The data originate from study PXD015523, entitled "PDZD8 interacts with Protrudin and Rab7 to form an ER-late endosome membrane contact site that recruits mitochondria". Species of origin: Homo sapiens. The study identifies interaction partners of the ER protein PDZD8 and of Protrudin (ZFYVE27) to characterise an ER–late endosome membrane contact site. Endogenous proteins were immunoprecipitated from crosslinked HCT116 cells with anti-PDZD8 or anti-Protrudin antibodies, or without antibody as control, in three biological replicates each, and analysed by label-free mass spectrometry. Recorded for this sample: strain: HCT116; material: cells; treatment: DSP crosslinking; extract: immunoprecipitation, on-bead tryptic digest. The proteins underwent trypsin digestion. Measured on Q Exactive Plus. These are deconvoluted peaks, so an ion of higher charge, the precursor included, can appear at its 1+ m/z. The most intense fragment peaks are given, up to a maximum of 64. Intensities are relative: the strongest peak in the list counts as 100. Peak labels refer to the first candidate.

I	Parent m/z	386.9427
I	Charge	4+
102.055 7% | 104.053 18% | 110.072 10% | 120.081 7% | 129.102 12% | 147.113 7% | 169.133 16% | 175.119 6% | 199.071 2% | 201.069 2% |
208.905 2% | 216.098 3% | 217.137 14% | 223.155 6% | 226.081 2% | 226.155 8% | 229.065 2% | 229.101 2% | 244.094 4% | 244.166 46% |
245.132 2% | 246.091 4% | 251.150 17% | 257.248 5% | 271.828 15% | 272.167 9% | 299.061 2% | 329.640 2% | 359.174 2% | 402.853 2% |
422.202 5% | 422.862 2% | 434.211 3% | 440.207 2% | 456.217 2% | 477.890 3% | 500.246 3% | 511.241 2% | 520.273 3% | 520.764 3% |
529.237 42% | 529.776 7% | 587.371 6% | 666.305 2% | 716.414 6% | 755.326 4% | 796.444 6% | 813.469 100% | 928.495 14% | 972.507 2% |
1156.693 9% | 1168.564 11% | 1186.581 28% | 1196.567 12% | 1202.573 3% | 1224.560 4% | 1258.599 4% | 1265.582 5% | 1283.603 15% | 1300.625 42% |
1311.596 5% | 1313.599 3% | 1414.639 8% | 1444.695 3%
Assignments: {"175.119": "y1", "587.371": "y4", "716.414": "y5", "813.469": "y6", "271.828": "y6 3+", "928.495": "y7", "1186.581": "y9", "1300.625": "y10", "434.211": "y10 3+", "477.890": "y11 3+", "245.132": "b2", "359.174": "b3", "796.444": "y6-NH3", "520.764": "y8-NH3 2+", "1168.564": "y9-H2O", "1283.603": "y10-NH3", "1414.639": "y11-NH3", "217.137": "a2", "216.098": "internal-NE-CO", "226.081": "internal-NE-H2O", "244.094": "internal-NE", "246.091": "internal-MN", "102.055": "immonium E", "104.053": "immonium M"}
Assignment: IMNEEDPEKQRR
Certainty: 99%
Mods: none; Monoisotopic mass: 1543.7413 Da; Intensity explained: 53%; Bonds covered: 8 of 11; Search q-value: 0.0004; Source protein: PAT complex subunit CCDC47 (CCDC47, Q96A33); Protein positions: 444-455; Measured neutral mass: 1543.742 Da